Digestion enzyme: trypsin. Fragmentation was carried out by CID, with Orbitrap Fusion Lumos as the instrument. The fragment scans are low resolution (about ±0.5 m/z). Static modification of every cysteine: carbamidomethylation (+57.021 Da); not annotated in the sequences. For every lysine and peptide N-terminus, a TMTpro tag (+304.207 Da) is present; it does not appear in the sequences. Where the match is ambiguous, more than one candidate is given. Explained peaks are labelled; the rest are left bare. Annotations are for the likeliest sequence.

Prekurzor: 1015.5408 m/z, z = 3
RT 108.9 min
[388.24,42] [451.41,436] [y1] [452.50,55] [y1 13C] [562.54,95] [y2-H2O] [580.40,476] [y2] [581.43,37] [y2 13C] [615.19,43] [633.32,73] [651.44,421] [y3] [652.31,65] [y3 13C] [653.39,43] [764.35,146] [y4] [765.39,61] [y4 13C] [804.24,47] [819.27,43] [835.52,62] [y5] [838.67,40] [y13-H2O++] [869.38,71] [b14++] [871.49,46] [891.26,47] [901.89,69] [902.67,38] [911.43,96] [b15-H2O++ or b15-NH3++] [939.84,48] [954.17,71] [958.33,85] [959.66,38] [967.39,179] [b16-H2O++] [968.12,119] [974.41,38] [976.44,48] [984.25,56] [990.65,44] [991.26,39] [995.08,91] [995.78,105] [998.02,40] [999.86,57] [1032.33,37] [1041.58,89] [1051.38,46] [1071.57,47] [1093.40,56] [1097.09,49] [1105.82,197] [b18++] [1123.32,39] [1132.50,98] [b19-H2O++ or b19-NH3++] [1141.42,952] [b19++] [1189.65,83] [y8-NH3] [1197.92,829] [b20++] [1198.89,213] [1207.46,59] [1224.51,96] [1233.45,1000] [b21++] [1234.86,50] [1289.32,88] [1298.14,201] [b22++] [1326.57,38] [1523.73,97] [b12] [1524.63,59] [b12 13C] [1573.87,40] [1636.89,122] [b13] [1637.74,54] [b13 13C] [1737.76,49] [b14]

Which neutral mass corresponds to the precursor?
Take the m/z, subtract 1.00728, multiply what remains by 3, and you get 3043.601 Da.

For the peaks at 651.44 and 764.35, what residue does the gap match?
The residue matching the gap of 112.91 is leucine or isoleucine (L/I), residue mass 113.08.

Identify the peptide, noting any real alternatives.
SLQADTTNTDTALTTLEEALAEK (0.99)

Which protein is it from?
ELKS/Rab6-interacting/CAST family member 1 (ERC1, Q8IUD2), residues 603 to 625.

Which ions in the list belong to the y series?
y1, y2, y3, y4 and y5.

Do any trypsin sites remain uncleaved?
No, none.

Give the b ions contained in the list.
b12, b13, b14, b18, b19, b20, b21 and b22.